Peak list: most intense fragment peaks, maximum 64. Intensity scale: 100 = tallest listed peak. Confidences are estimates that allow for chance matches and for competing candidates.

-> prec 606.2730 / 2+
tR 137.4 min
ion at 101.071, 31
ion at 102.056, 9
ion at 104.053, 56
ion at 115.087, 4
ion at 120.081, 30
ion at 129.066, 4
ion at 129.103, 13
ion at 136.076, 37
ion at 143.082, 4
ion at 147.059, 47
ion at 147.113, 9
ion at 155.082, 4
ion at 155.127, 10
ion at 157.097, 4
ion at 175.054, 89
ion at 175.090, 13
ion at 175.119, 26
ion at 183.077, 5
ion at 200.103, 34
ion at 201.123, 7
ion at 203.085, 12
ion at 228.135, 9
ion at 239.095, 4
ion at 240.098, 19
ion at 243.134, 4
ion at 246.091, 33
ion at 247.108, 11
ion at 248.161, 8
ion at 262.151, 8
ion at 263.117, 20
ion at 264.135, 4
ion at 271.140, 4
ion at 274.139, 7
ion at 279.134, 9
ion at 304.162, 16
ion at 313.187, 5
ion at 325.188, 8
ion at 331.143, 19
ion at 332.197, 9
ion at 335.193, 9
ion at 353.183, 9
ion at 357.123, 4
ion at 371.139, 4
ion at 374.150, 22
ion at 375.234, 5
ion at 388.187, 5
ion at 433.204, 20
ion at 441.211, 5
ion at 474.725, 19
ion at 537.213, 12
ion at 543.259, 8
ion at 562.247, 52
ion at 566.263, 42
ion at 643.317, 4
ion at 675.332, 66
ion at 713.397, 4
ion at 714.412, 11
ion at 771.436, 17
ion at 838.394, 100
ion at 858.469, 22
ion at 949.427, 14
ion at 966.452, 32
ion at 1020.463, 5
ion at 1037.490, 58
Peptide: (carb)-MAQYLEEER
Match probability: 99%
Alternative assignments: none in contention
Mods: carbamylation on the N-terminus
Elemental formula: C50H78N14O19S
Error: +2.2 ppm
Share of listed intensity explained: 66%
Protein's organism: Homo sapiens
Residues whose order the peaks leave open: none
Peak assignments: 101.071 immonium Q, 102.056 immonium E, 104.053 immonium M, 136.076 immonium Y, 147.059 a1, 175.054 b1, 175.119 y1, 200.103 int. AQ, 243.134 int. LE, 246.091 b2, 304.162 y2, 357.123 b3-NH3, 374.150 b3, 433.204 y3, 474.725 y7-H2O²⁺, 537.213 b4, 562.247 y4, 675.332 y5, 838.394 y6, 949.427 y7-NH3, 966.452 y7, 1020.463 y8-NH3, 1037.490 y8

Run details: Organism(s): Homo sapiens. The sample: material: cells; strain: 143B.TK- and its rho0 derivative (mixed); method: SILAC labelling, Q Exactive; silac mix: rho0 cells versus parental 143B.TK- cells. Proteolytic enzyme: trypsin. Ions fragmented via HCD.